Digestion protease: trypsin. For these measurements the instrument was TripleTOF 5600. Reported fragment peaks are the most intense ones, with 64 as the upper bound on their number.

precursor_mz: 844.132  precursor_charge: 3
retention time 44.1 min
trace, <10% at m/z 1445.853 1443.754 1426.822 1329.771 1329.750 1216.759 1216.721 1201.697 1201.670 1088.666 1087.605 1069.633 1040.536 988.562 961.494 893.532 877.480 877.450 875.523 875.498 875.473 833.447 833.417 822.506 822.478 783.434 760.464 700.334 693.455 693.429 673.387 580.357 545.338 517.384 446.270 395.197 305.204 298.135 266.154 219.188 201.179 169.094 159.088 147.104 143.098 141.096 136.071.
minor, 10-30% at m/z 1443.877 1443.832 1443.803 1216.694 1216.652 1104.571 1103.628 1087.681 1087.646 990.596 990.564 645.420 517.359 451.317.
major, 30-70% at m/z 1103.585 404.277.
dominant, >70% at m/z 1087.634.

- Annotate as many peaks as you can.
  b1: 404.28
y1: 451.32
b2: 517.36
y2: 580.36
b3: 645.42
y3: 693.46
b4: 760.46
y4: 822.48
b5: 875.47
y5-H2O: 875.52
y13-NH3++: 877.48
y5: 893.53
b6: 988.56
y6: 990.56
y7-H2O: 1069.63
y7: 1087.63
b7: 1103.59
y8: 1201.67
b8: 1216.65
b9: 1329.75
b10: 1443.80

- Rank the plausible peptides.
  {"(+304.21)-VLQN(+0.98)DIDLLNPPAELEK(+304.21)": "95%"}

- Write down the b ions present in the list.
  b1, b2, b3, b4, b5, b6, b7, b8, b9 and b10.

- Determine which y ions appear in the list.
  y1, y2, y3, y4, y5, y6, y7 and y8.

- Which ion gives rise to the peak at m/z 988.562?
  m/z 988.562 = b6; the first 6 residues (VLQNDI), charge 1+.

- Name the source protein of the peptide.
  40S ribosomal protein S27 (Ahy_A08g039444, A0A445BWT3), residues 2 to 18 (shared; other genes: 4).